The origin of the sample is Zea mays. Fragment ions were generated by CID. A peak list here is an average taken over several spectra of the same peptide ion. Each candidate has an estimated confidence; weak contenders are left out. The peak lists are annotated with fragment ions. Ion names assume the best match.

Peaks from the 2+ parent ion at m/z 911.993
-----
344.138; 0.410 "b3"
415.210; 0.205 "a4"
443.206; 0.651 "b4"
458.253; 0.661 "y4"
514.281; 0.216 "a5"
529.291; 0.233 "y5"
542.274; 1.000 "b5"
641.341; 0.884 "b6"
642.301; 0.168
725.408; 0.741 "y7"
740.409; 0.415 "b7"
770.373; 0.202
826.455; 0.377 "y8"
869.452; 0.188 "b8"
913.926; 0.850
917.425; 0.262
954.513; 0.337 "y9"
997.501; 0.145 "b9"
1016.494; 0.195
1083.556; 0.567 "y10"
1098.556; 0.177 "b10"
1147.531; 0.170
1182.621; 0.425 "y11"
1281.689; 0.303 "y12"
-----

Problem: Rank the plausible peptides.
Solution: VDEVVVVEQTPVAPDVK (very strong, 99%)

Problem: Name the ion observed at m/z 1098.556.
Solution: At m/z 1098.556: b10, corresponding to the first 10 residues (VDEVVVVEQT), charge 1+.

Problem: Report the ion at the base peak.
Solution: m/z 542.274 = b5; the first 5 residues (VDEVV), charge 1+.

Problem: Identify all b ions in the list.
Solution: b3, b4, b5, b6, b7, b8, b9 and b10.

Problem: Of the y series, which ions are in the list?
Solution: y4, y5, y7, y8, y9, y10, y11 and y12.